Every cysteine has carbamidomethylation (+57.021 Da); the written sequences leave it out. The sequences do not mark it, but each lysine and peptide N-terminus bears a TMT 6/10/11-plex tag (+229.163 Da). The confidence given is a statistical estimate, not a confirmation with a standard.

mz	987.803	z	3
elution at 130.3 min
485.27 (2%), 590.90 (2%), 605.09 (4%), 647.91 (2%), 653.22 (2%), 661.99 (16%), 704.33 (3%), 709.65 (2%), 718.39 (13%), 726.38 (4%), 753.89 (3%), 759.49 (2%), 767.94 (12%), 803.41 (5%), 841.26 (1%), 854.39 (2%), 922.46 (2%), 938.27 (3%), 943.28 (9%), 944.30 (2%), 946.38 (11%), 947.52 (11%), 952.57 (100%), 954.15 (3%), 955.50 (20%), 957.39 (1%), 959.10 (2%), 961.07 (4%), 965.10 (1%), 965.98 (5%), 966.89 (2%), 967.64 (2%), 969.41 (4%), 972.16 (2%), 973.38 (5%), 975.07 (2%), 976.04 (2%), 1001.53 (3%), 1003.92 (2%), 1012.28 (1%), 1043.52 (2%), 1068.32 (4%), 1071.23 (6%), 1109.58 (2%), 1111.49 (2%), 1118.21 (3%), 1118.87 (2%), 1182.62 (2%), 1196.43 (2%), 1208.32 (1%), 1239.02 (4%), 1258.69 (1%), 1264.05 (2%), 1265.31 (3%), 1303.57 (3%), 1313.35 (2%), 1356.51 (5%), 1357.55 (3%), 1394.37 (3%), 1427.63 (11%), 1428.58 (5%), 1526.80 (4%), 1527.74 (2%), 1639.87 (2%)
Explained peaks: 485.27 = y3+, 726.38 = y5+, 955.50 = y7+, 1068.32 = y8+, 1196.43 = y9+, 1356.51 = y10+, 1427.63 = y11+, 1526.80 = y12+, 946.38 = y15++, 943.28 = b6+, 1071.23 = b7+, 661.99 = b9++, 718.39 = b10++, 767.94 = b11++, 803.41 = b12++, 947.52 = b14++, 1003.92 = b15++, 1182.62 = b18++, 1239.02 = b19++, 1394.37 = b21++, 1109.58 = b17-H2O++, 1303.57 = b20-H2O++, 944.30 = b6+ isotope, 1357.55 = y10+ isotope, 1428.58 = y11+ isotope, 1527.74 = y12+ isotope
Ranking:
  FAGCYDQHNLVACQINDQIFYR: firm, 99%
Elemental formula: C128[13C]4H194N35[15N]O38S2
Theoretical neutral mass: 2960.3901 Da
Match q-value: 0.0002

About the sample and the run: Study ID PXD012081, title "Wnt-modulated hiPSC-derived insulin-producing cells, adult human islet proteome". Origin (species): Homo sapiens. Sample details: run type: fraction series; material: hiPSC-derived pancreatic endocrine cells and adult pancreatic islets (mixed in TMT pool); extract: basic pH reversed-phase peptide fraction. Enzymatic digestion was performed using trypsin. Tandem mass spectra were obtained on Orbitrap Fusion by means of CID fragmentation. The fragment scans are low resolution (about ±0.5 m/z).